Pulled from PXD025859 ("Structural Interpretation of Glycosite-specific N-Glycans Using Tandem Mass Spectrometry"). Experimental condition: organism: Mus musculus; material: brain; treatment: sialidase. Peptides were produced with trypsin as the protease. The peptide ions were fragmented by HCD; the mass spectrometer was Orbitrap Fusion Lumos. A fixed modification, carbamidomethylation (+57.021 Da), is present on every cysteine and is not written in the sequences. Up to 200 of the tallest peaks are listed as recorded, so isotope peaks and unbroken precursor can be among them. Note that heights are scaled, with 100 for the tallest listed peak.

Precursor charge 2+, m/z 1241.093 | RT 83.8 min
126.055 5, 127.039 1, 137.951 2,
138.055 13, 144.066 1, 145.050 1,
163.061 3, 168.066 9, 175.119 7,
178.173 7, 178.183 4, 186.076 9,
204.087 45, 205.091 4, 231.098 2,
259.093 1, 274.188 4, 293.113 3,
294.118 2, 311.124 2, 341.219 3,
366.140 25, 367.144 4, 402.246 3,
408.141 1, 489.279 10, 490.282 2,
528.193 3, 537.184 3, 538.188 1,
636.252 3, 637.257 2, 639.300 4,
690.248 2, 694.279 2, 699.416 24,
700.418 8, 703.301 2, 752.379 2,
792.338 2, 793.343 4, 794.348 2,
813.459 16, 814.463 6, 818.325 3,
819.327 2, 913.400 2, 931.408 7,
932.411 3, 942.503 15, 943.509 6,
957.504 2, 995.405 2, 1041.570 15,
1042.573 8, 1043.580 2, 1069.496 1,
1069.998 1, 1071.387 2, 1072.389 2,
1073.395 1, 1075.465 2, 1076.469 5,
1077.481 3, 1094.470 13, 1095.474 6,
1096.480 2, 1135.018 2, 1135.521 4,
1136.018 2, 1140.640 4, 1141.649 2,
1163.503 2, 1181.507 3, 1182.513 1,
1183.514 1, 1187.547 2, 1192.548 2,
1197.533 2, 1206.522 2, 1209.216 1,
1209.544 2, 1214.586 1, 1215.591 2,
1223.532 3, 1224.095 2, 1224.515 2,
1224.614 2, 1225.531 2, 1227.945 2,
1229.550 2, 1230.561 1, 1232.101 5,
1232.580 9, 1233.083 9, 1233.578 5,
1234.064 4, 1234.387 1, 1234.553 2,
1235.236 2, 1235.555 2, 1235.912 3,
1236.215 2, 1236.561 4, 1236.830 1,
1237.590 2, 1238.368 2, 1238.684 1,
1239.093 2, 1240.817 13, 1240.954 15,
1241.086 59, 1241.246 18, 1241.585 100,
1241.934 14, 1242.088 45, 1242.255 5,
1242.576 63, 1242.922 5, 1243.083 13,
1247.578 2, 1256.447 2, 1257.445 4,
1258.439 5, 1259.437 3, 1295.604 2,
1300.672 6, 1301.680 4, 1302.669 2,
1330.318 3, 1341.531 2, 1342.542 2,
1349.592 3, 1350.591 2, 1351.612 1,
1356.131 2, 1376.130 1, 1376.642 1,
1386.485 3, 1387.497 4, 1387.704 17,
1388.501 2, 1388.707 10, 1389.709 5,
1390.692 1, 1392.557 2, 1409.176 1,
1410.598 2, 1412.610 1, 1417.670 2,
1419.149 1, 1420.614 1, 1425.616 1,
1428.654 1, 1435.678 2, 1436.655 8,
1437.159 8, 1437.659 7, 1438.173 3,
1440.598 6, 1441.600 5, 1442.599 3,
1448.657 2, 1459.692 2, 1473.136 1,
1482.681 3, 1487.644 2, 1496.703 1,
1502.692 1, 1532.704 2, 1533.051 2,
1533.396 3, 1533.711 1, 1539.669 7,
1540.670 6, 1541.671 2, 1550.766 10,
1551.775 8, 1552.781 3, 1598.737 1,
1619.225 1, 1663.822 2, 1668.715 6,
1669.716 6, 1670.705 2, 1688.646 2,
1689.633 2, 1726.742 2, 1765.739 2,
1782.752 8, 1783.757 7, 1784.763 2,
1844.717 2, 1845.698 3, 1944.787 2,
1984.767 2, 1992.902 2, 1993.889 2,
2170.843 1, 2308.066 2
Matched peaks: 175.119 = y1; 274.188 = y2; 402.246 = y3; 489.279 = y4; 699.416 = y6; 813.459 = y7; 942.503 = y8; 1041.570 = y9; 1140.640 = y10; 1300.672 = y11; 1387.704 = y12; 1550.766 = y13; 1069.496 = y18++; 1135.018 = y19++; 703.301 = b6; 818.325 = b7; 931.408 = b8; 1094.470 = b9; 1181.507 = b10; 1341.531 = b11; 1440.598 = b12; 1539.669 = b13; 1668.715 = b14; 1782.752 = b15; 1992.902 = b17; 913.400 = b8-H2O; 1076.469 = b9-H2O; 1163.503 = b10-H2O; 1765.739 = b15-NH3; 1412.610 = a12; 1232.580 = precursor-NH3++; 1241.086 = precursor++; 490.282 = y4 isotope; 700.418 = y6 isotope; 814.463 = y7 isotope; 819.327 = b7 isotope; 932.411 = b8 isotope; 943.509 = y8 isotope; 1042.573 = y9 isotope; 1043.580 = y9 2nd isotope; 1069.998 = y18++ isotope; 1077.481 = b9-H2O isotope; 1095.474 = b9 isotope; 1096.480 = b9 2nd isotope; 1135.521 = y19++ isotope; 1136.018 = y19++ 2nd isotope; 1141.649 = y10 isotope; 1182.513 = b10 isotope; 1183.514 = b10 2nd isotope; 1233.083 = precursor-NH3++ isotope; 1233.578 = precursor-NH3++ 2nd isotope; 1241.585 = precursor++ isotope; 1242.088 = precursor++ 2nd isotope; 1301.680 = y11 isotope; 1342.542 = b11 isotope; 1388.707 = y12 isotope; 1389.709 = y12 2nd isotope; 1441.600 = b12 isotope; 1442.599 = b12 2nd isotope; 1540.670 = b13 isotope; 1541.671 = b13 2nd isotope; 1551.775 = y13 isotope; 1552.781 = y13 2nd isotope; 1669.716 = b14 isotope; 1670.705 = b14 2nd isotope; 1783.757 = b15 isotope; 1784.763 = b15 2nd isotope; 1993.889 = b17 isotope
Leading candidate: VLMEDDDLYSCVVENPISQVR
ID confidence: 0.99
Other candidates: none close
Modifications: only the fixed ones
Elemental formula: C105H169N27O38S2
Explained intensity: 52%
Backbone bonds with an ion: 16 of 20
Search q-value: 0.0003
Protein match: Hepatic and glial cell adhesion molecule (Hepacam, Q640R3)
Measured neutral mass: 2480.171 Da
Order not fixed by the main ion series: V1-L2, E4-D6, P16-I17